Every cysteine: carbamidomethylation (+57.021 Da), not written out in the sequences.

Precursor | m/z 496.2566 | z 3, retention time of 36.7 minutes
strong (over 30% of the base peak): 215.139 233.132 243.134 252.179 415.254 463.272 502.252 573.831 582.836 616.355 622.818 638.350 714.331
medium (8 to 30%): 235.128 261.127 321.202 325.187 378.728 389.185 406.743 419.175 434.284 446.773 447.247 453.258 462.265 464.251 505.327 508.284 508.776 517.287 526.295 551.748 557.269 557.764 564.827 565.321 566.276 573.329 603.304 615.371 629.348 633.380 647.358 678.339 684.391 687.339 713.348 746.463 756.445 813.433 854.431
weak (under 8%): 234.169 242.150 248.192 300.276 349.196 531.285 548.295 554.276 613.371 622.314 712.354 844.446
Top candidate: LELQGPR(+6)GS(ph)PNAR(+6) (very strong)
Modifications: a heavy SILAC label on R7, phosphorylation on S9 and a heavy SILAC label on R13 | Molecular formula: C46[13C]12H100N21O22P | Mass error: -0.8 ppm | Backbone bonds with an ion: 7 of 12 | Species: Homo sapiens | Stretches of unproven order: G5-P6, R7-S9, P10-N11, A12-R13
Peak identities: a2 = 215.139; internal LQ = 242.150; b2 = 243.134; y2 = 252.179; y3-NH3 = 349.196; y9-H3PO4²⁺ = 453.258; y4 = 463.272; y9²⁺ = 502.252; y10-H3PO4²⁺ = 517.287; y10-H2O²⁺ = 557.269; y10-NH3²⁺ = 557.764; y10²⁺ = 566.276; y11-H3PO4²⁺ = 573.831; y11²⁺ = 622.818; b6 = 638.350; y12-H2O²⁺ = 678.339; y12²⁺ = 687.339

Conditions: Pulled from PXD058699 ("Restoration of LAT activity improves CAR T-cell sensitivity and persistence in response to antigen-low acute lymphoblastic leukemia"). The material is from Homo sapiens. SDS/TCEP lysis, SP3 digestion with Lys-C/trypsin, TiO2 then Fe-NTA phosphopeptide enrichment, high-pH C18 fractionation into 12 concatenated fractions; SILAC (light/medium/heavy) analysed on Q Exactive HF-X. Sample details: strain: Jurkat (CD22BBz CAR clone) co-incubated with NALM6; material: cells; time: 15 min co-incubation; extract: phosphopeptides (TiO2 and Fe-NTA enrichment); fraction: high pH fraction 5. Protein cleavage by trypsin. Mass spectrometer: Q Exactive HF-X. Fragmentation method: HCD.